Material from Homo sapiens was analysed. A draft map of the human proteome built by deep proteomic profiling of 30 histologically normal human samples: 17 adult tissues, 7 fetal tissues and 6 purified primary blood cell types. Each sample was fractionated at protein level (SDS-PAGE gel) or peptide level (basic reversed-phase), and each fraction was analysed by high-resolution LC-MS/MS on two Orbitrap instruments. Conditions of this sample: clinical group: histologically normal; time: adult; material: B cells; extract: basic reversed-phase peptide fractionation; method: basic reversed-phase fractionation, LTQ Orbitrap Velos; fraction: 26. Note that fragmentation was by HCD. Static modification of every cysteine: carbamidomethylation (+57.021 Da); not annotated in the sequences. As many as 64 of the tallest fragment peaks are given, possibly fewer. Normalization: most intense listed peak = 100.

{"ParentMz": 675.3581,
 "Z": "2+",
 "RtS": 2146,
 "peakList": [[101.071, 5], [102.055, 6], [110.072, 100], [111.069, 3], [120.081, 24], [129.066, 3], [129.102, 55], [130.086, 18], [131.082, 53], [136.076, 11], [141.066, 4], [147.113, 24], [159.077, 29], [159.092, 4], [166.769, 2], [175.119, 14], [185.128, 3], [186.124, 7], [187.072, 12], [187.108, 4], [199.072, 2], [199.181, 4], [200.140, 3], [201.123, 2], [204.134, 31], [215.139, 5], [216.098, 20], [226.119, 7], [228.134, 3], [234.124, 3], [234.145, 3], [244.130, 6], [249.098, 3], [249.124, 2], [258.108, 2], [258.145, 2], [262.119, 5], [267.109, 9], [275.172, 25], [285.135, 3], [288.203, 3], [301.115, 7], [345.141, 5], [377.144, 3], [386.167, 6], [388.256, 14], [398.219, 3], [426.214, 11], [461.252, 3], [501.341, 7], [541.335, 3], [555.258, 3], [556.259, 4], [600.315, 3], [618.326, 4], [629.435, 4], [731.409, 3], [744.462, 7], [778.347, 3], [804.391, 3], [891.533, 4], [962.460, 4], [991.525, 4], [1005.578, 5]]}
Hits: {"SAGENFDKLLAGK": "99%"}
Mods: none
Elemental formula: C59H96N16O20
Precursor error: +2.2 ppm
Protein: Cytosol aminopeptidase (LAP3, P28838)
Organism: Homo sapiens
Stretches of unproven order: S1-A2
Identified fragments: 101.071 is int AG-CO; 102.055 is Imm-E; 120.081 is Imm-F; 129.066 is int AG; 129.102 is y1-H2O; 130.086 is y1-NH3; 131.082 is a2; 141.066 is b2-H2O; 147.113 is y1; 159.077 is b2; 185.128 is int LA; 186.124 is y2-H2O; 187.072 is int GE; 187.108 is y2-NH3; 204.134 is y2; 216.098 is b3; 234.124 is int NF-CO; 244.130 is int DK; 258.108 is int AGE; 258.145 is y3-NH3; 262.119 is int NF; 275.172 is y3; 301.115 is int GEN; 345.141 is b4; 377.144 is int NFD; 388.256 is y4; 501.341 is y5; 629.435 is y6; 744.462 is y7; 891.533 is y8; 962.460 is b9; 1005.578 is y9